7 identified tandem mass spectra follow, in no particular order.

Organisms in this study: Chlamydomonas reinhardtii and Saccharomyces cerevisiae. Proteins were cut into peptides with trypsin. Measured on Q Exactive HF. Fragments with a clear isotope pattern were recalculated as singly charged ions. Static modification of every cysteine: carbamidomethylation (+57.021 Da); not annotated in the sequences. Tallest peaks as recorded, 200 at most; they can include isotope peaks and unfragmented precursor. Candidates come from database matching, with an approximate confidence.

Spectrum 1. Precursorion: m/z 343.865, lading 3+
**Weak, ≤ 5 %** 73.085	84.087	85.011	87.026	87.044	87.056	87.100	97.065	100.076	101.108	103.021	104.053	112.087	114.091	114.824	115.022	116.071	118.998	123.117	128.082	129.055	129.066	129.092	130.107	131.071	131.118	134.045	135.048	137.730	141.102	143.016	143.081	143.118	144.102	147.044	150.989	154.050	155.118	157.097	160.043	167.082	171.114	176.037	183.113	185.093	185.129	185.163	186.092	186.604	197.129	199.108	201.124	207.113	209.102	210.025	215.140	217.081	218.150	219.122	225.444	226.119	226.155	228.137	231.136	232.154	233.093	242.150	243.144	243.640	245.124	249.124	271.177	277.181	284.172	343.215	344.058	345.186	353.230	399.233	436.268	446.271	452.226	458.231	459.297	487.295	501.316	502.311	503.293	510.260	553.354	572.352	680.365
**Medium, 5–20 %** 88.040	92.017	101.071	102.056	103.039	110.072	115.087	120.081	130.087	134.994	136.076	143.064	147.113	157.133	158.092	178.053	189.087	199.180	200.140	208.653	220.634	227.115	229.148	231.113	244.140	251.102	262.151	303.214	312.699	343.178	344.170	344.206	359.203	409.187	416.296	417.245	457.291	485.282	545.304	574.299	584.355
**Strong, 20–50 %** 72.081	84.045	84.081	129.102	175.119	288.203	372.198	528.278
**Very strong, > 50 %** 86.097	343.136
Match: SRQIQELR [0.99]
Fragment ions: immonium L/I 86.10; y_1 175.12; b_3 372.20; y_2 288.20; immonium E-H2O 84.05; y_4-NH3 528.28; y_3 417.25; b_2 244.14; immonium Q 101.07; b_4 485.28; y_4 545.30; b_2-NH3 227.12; immonium E 102.06; y_1-NH3 158.09; a_4 457.29; y_2-NH3 271.18; immonium R-NH3 112.09; y_3-H2O 399.23; b_3++ 186.60; b_4++ 243.14

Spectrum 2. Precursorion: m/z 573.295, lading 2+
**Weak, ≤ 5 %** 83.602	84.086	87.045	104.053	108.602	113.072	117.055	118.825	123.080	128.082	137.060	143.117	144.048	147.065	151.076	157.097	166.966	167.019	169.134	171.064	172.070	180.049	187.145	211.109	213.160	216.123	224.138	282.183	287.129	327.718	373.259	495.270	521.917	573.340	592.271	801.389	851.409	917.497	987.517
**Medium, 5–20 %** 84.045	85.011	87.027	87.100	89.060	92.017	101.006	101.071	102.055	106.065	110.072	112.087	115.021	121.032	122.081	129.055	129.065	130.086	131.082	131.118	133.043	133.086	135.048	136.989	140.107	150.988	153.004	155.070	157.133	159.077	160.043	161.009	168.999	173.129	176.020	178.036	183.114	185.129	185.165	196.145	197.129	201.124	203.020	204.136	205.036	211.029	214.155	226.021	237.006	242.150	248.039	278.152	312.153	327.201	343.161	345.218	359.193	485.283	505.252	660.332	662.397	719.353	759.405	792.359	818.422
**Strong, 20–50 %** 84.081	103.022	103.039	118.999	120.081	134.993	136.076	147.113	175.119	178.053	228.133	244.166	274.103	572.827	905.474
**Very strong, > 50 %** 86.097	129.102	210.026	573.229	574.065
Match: TGDIVEWTPK [0.99]
Fragment ions: immonium L/I 86.10; y_1-H2O 129.10; b_3 274.10; y_1 147.11; y_2 244.17; immonium K-NH3 84.08; y_1-NH3 130.09; y_6 759.41; b_2 159.08; immonium E-H2O 84.05; immonium E 102.06; y_5 660.33; y_3-H2O 327.20; immonium L/I isotope 87.10; a_2 131.08; y_3 345.22; b_7 801.39; y_8 987.52

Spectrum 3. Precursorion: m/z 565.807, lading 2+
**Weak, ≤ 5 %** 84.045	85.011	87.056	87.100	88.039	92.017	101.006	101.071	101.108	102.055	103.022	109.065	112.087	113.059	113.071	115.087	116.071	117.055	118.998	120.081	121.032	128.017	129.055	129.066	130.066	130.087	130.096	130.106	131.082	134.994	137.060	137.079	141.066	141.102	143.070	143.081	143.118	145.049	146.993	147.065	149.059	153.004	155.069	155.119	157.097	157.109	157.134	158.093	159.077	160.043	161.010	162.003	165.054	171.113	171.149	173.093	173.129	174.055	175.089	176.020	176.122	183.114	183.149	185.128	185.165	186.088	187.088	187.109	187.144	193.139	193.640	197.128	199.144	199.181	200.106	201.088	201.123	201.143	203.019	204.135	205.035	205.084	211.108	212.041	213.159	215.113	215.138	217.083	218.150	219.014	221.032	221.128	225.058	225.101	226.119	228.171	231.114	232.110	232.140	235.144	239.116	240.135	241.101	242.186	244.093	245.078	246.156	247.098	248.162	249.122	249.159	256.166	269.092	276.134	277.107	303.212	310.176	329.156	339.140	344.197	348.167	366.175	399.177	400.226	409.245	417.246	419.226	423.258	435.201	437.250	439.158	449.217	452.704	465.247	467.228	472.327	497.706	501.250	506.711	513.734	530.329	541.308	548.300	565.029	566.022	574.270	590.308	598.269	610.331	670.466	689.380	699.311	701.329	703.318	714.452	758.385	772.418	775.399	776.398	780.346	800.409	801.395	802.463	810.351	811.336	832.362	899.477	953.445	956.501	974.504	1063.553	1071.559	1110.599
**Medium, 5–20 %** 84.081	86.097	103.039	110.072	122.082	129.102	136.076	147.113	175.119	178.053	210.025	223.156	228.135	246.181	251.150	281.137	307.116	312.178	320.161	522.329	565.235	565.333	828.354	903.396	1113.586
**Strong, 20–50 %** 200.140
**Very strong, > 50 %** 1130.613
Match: RGDLVCVVGR [0.90]
Fragment ions: p 1130.61; immonium L/I 86.10; y_1 175.12; b_3 329.16; y_7 802.46; y_1-NH3 158.09; immonium R-NH3 112.09; y_2 232.14; y_2-NH3 215.11; y_9 974.50; immonium D 88.04; b_7 800.41; b_5 541.31; b_9 956.50; b_8 899.48; y_5 590.31; y_1 isotope 176.12; y_1-H2O 157.11; immonium L/I isotope 87.10; y_6 689.38; a_7 772.42

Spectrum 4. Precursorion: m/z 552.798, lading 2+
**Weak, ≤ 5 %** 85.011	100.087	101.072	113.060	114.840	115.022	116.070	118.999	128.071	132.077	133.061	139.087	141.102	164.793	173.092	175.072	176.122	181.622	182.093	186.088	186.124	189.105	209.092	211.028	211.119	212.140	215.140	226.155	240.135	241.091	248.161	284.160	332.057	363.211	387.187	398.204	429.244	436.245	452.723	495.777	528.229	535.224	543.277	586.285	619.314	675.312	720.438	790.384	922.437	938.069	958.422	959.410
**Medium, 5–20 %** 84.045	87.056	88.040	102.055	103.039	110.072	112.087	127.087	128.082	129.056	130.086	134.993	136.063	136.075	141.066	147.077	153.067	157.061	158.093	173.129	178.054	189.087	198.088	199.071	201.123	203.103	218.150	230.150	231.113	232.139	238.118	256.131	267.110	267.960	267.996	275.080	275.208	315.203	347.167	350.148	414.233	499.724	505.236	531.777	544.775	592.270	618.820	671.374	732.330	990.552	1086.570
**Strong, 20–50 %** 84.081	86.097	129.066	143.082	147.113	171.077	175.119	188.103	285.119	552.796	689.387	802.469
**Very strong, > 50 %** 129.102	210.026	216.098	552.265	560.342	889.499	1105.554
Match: NTSLEPSTKK [0.99]
Fragment ions: y_5 560.34; b_2 216.10; y_8 889.50; y_1-H2O 129.10; a_2 188.10; y_1 147.11; immonium K-NH3 84.08; immonium L/I 86.10; p++ 552.80; y_7 802.47; b_3-H2O 285.12; y_6 689.39; internal-PSTK 414.23; y_1-NH3 130.09; y_6-H2O 671.37; immonium E 102.06; a_1 87.06; immonium E-H2O 84.05; b_2-H2O 198.09; b_2-NH3 199.07; y_9 990.55; y_2 275.21; y_8-H2O++ 436.25; y_9++ 495.78; b_4-H2O 398.20; b_5-NH3 528.23; a_2 isotope 189.11

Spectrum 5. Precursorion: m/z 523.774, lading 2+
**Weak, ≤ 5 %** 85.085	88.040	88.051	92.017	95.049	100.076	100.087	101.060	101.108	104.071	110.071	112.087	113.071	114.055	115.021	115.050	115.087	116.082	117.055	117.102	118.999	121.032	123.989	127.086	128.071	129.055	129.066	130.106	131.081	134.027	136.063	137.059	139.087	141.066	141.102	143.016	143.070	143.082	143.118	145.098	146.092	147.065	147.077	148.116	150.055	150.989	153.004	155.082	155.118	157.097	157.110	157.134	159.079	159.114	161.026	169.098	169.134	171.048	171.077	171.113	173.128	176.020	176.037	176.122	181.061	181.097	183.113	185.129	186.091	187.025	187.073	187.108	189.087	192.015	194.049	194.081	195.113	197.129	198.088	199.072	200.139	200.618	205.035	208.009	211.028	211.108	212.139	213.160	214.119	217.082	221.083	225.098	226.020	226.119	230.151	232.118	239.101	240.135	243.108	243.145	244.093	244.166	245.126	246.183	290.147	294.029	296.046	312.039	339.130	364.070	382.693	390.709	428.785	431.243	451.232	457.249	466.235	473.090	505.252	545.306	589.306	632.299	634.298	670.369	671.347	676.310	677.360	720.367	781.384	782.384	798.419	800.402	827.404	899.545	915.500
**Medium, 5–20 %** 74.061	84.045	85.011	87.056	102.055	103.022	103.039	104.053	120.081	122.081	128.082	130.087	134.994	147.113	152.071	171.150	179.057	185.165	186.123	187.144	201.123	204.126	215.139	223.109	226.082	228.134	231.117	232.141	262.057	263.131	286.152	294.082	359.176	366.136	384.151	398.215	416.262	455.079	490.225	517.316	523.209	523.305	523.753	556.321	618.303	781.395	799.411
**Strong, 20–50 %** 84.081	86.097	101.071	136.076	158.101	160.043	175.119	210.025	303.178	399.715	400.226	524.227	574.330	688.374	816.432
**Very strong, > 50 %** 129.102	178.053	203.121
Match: MVQNGTIAGR [0.99]
Fragment ions: a_2 203.12; y_8 816.43; y_7 688.37; y_1 175.12; y_6 574.33; y_3 303.18; immonium L/I 86.10; y_8-H2O++ 399.72; immonium Q 101.07; immonium M 104.05; b_2 231.12; y_8-NH3 799.41; immonium Q-NH3 84.05; y_4 416.26; y_2 232.14; a_2 isotope 204.13; immonium T 74.06; y_6-H2O 556.32; b_3 359.18; y_3-NH3 286.15; immonium N 87.06; immonium R-NH3 112.09; y_7-NH3 671.35; y_8-H2O 798.42; y_9 915.50; y_1 isotope 176.12; y_7-H2O 670.37; b_2 isotope 232.12; y_1-H2O 157.11

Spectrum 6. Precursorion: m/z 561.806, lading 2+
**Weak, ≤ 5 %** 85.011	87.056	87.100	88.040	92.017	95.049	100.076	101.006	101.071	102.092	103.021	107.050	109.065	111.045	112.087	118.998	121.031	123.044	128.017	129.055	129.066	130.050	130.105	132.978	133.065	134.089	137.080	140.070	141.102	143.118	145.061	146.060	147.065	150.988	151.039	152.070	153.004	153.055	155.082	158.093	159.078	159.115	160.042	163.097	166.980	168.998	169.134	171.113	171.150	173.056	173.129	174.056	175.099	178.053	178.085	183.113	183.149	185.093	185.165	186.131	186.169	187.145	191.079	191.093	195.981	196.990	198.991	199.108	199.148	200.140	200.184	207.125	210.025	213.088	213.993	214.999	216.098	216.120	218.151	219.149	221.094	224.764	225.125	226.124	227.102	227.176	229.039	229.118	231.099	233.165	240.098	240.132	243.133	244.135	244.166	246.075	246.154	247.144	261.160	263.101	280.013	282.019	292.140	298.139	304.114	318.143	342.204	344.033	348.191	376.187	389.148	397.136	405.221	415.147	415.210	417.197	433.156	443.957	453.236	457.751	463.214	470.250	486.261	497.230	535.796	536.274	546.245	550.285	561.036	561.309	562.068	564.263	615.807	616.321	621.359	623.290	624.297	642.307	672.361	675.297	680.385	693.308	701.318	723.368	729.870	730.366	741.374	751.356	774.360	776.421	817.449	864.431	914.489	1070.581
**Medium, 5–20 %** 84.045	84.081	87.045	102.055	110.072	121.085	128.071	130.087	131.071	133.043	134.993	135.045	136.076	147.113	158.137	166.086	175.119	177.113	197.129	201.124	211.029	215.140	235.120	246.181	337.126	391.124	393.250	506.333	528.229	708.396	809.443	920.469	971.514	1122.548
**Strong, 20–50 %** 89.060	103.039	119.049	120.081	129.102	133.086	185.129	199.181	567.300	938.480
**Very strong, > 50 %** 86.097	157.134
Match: ALETSDLFVK [0.99]
Fragment ions: immonium L/I 86.10; a_2 157.13; b_2 185.13; immonium F 120.08; y_1-H2O 129.10; y_8 938.48; y_1 147.11; y_7 809.44; y_3 393.25; immonium K-NH3 84.08; y_6 708.40; immonium E 102.06; y_2 246.18; y_1-NH3 130.09; y_8-H2O 920.47; y_4 506.33; immonium F isotope 121.09; immonium E-H2O 84.05; a_2 isotope 158.14; immonium L/I isotope 87.10; b_7 730.37; internal-TSDL 417.20; internal-TSD 304.11; y_5 621.36; internal-ETSD 433.16; internal-DLF 376.19; b_2 isotope 186.13; y_7++ 405.22; y_1-H2O isotope 130.11; immonium D 88.04

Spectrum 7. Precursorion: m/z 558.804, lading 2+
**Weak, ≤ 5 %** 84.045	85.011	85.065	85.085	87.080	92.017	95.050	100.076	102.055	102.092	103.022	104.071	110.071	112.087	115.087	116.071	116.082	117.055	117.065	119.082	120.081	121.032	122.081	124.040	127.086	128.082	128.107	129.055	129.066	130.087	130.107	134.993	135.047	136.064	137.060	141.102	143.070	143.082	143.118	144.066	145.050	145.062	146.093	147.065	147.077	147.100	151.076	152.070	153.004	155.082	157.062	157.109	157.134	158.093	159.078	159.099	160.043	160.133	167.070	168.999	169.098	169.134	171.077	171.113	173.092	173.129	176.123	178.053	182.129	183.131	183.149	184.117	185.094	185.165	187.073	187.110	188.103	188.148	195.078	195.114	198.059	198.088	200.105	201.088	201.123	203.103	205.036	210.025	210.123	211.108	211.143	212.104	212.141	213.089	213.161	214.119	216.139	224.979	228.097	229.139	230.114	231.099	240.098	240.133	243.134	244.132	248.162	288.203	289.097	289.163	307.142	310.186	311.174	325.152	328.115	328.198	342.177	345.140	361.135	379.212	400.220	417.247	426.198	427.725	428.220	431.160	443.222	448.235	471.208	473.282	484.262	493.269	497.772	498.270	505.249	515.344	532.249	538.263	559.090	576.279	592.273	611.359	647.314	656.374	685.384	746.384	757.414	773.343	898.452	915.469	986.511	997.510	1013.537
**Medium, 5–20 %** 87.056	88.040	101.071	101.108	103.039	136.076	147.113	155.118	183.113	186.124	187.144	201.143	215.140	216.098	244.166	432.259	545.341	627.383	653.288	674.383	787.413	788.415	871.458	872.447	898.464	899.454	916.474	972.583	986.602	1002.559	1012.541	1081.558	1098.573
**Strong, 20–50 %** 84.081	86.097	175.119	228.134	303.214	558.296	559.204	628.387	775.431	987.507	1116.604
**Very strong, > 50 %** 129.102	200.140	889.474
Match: NLNTEIEKR [0.99]
Fragment ions: a_2 200.14; y_7 889.47; immonium K-NH3 84.08; p 1116.60; y_1 175.12; y_6 775.43; immonium L/I 86.10; b_2 228.13; y_2 303.21; y_5 674.38; y_4 545.34; y_7-NH3 872.45; y_7-H2O 871.46; a_1 87.06; y_8 1002.56; immonium K 101.11; a_2 isotope 201.14; internal-EI-CO 215.14; internal-NT 216.10; y_3 432.26; internal-NTE 345.14; immonium E-H2O 84.05; y_1-NH3 158.09; b_3 342.18; immonium K-NH3 isotope 85.09; immonium E 102.06; b_2-NH3 211.11; immonium R-NH3 112.09; y_1 isotope 176.12; b_3-NH3 325.15; y_8-NH3++ 493.27; y_6-H2O++ 379.21; internal-NT-CO 188.10; y_5-H2O 656.37; internal-TE-CO 203.10; b_2 isotope 229.14; internal-TE-H2O 213.09; b_4 443.22; y_1-H2O 157.11; internal-NT-H2O 198.09; y_6-H2O 757.41; internal-TE 231.10; internal-EI 243.13; b_2-H2O 210.12; b_4-NH3 426.20